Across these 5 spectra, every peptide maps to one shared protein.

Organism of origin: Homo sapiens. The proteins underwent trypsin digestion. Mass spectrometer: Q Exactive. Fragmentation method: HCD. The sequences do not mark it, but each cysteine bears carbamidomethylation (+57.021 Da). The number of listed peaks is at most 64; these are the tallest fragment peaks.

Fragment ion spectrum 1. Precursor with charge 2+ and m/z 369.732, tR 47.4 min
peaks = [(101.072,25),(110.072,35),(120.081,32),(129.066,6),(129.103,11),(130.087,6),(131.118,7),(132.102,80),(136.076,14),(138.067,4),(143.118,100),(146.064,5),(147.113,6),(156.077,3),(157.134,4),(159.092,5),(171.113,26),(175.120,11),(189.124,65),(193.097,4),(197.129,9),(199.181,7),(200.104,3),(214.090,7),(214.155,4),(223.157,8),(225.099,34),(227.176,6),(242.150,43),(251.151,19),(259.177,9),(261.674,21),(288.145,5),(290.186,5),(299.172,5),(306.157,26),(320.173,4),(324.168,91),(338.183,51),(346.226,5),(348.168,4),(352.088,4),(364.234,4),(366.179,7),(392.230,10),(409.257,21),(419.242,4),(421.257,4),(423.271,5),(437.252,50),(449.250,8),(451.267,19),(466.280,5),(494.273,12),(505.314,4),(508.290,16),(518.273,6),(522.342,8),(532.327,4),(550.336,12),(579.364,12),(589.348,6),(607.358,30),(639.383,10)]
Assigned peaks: H immonium at 110.072 | y1 at 132.102 | y2-H2O at 171.113 | y2 at 189.124 | b3-H2O at 306.157 | int(SHL-H2O) at 320.173 | b3 at 324.168 | int(SHL) at 338.183 | int(HLL) at 364.234 | a4 at 409.257 | b4-H2O at 419.242 | int(HLLG) at 421.257 | b4 at 437.252 | int(SHLL) at 451.267 | a5 at 522.342 | b5-H2O at 532.327 | b5 at 550.336 | a6 at 579.364 | b6-H2O at 589.348 | b6 at 607.358 | y6 at 639.383
Proposed peptide: VSHLLGI [very likely, 95%]

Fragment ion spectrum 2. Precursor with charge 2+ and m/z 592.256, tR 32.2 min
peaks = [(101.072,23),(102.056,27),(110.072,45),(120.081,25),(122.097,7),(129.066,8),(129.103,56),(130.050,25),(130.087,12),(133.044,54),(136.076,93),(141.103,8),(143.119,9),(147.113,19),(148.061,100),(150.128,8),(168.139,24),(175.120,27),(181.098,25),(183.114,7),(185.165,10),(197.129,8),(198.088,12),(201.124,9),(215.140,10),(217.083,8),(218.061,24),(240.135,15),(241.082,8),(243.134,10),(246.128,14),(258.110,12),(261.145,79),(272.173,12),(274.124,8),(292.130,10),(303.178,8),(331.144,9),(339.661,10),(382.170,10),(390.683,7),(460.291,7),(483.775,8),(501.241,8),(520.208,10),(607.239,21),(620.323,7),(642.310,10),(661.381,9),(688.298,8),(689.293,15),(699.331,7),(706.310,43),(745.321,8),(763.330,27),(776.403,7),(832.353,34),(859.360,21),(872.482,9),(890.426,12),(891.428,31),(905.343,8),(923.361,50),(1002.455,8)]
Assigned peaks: E immonium at 102.056 | y1-H2O at 130.050 | C(cam) immonium at 133.044 | y1 at 148.061 | y2-H2O at 243.134 | y2 at 261.145 | int(GCL) at 331.144 | b7^2+ at 382.170 | b4 at 520.208 | b5 at 607.239 | b6-CH4SO at 642.310 | b6-H2O at 688.298 | b7-CH4SO at 699.331 | b6 at 706.310 | b7-H2O at 745.321 | b7 at 763.330 | b8-CH4SO at 859.360 | b8 at 923.361
Proposed peptide: KM(+15.99)EDSVGCLE [near certain, 99%]

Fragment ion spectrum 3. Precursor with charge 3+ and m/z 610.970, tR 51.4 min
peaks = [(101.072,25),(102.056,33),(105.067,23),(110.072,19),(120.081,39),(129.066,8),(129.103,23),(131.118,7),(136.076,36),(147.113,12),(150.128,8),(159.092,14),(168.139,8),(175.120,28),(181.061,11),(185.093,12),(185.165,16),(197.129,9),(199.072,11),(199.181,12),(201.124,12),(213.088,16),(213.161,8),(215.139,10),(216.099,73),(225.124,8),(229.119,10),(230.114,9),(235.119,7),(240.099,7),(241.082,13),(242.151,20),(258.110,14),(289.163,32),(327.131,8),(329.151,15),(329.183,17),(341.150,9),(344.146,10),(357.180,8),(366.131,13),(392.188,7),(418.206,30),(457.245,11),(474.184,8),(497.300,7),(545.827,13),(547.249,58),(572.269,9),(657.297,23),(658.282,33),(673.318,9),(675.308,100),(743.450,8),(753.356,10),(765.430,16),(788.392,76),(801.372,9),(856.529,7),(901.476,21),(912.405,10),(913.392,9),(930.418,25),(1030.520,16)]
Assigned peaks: Q immonium at 101.072 | E immonium at 102.056 | y1 at 175.120 | b2-NH3 at 199.072 | b2 at 216.099 | int(TQ) at 230.114 | int(QE-H2O) at 240.099 | int(QL) at 242.151 | int(QE) at 258.110 | y2 at 289.163 | y5-H2O^2+ at 329.151 | b3 at 329.183 | int(LQD) at 357.180 | y3 at 418.206 | b4 at 457.245 | int(DTQE) at 474.184 | y4 at 547.249 | b5 at 572.269 | y5-H2O at 657.297 | y5-NH3 at 658.282 | b6 at 673.318 | y5 at 675.308 | y6 at 788.392 | b7 at 801.372 | y7 at 901.476 | b8-H2O at 912.405 | b8-NH3 at 913.392 | b8 at 930.418 | y8 at 1030.520
Proposed peptide: SQLQDTQELLQEENR [near certain, 99%]

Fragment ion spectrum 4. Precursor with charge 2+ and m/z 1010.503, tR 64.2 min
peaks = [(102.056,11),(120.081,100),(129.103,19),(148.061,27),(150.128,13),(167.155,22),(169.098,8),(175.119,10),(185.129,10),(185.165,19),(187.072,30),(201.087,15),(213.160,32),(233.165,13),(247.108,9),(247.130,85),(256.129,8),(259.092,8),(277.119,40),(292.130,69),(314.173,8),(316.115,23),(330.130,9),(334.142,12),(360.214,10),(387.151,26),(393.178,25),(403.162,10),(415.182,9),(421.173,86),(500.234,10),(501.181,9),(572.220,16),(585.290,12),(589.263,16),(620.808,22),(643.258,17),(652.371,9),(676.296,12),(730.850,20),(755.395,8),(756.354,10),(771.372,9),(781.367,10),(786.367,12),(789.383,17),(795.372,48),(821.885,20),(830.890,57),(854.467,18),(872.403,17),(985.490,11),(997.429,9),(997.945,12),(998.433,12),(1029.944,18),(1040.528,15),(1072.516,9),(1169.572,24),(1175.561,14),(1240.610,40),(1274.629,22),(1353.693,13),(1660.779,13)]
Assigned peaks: E immonium at 102.056 | F immonium at 120.081 | y1 at 148.061 | int(PA) at 169.098 | int(AI) at 185.129 | int(IV-CO) at 185.165 | int(GE) at 187.072 | int(EA) at 201.087 | int(IV) at 213.160 | y2 at 247.130 | int(PAS) at 256.129 | int(EE) at 259.092 | int(FE) at 277.119 | b3 at 292.130 | int(EAI) at 314.173 | int(GEE) at 316.115 | int(EEA) at 330.130 | int(GFE) at 334.142 | y3 at 360.214 | int(GEEA) at 387.151 | a4 at 393.178 | b4-H2O at 403.162 | int(EEVG) at 415.182 | b4 at 421.173 | b6 at 589.263 | b7 at 676.296 | b14^2+ at 730.850 | b8-H2O at 771.372 | b15-H2O^2+ at 786.367 | b8 at 789.383 | b15^2+ at 795.372 | b16-H2O^2+ at 821.885 | b16^2+ at 830.890 | b11 at 1175.561 | b12 at 1274.629 | b16 at 1660.779
Proposed peptide: SGFEPASLKEEVGEEAIVE [near certain, 99%]

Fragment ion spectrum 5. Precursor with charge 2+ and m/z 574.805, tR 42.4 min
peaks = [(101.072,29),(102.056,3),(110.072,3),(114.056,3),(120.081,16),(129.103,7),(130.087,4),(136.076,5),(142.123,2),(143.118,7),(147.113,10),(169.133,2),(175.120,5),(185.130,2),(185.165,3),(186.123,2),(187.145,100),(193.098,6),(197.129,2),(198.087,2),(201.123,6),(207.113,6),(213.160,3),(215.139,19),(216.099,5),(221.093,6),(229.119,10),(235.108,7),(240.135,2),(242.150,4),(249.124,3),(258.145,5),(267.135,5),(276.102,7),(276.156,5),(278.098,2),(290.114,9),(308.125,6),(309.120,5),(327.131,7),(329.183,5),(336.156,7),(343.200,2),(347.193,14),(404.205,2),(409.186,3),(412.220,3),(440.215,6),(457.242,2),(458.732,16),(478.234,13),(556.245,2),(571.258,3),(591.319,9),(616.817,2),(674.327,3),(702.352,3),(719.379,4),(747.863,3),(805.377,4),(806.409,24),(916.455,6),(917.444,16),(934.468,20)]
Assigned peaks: Q immonium at 101.072 | E immonium at 102.056 | y1-H2O at 129.103 | y1-NH3 at 130.087 | y1 at 147.113 | a2 at 187.145 | b2-H2O at 197.129 | int(QS-H2O) at 198.087 | b2 at 215.139 | int(QS) at 216.099 | int(LQ) at 242.150 | y2-H2O at 258.145 | y2 at 276.156 | y3-H2O at 329.183 | b3 at 343.200 | y3 at 347.193 | b4-H2O at 412.220 | int(LQSQ) at 457.242 | y8-H2O^2+ at 458.732 | y4 at 478.234 | y5 at 591.319 | y6-NH3 at 702.352 | y6 at 719.379 | y7 at 806.409 | y8-H2O at 916.455 | y8-NH3 at 917.444 | y8 at 934.468
Proposed peptide: TLQSQLMAEK [near certain, 99%]

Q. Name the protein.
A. Myosin-9 (MYH9, P35579).